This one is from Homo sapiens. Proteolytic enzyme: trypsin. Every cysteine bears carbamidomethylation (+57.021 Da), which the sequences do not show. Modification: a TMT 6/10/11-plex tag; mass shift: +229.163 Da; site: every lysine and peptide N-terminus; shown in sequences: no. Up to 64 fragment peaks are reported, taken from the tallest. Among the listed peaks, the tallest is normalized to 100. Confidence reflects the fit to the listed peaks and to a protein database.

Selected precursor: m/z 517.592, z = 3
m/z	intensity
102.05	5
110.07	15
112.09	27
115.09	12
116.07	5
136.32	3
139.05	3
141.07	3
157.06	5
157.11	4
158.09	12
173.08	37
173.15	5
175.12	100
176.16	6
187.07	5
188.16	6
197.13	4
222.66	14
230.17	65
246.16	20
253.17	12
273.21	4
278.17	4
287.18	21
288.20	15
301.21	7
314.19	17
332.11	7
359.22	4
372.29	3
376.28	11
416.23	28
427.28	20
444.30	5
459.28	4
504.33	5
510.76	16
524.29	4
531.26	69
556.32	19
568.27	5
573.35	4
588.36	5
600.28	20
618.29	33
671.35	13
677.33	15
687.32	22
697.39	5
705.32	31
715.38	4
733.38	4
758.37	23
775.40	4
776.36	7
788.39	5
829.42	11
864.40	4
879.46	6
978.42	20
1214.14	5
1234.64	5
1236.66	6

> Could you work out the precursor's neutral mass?
Taking the proton mass 1.00728 off the m/z and then multiplying by 3 gives 1549.754 Da.

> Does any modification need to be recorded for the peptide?
No modifications to list.

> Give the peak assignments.
  175.12 y1
  444.30 y3
  222.66 y3^2+
  573.35 y4
  287.18 y4^2+
  775.40 y6
  510.76 y9^2+
  568.27 y10^2+
  301.21 b1
  416.23 b2
  531.26 b3
  618.29 b4
  705.32 b5
  776.36 b6
  978.42 b8
  157.11 y1-H2O
  158.09 y1-NH3
  314.19 y2-NH3
  427.28 y3-NH3
  556.32 y4-NH3
  278.17 y4-H2O^2+
  671.35 y5-NH3
  758.37 y6-NH3
  829.42 y7-NH3
  600.28 b4-H2O
  687.32 b5-H2O
  273.21 a1
  677.33 a5
  332.11 internal SDE
  102.05 imm E
  112.09 imm R-NH3
  230.17 tag ion

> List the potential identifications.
{"ADDSSASDEIRR": "secure, 99%"}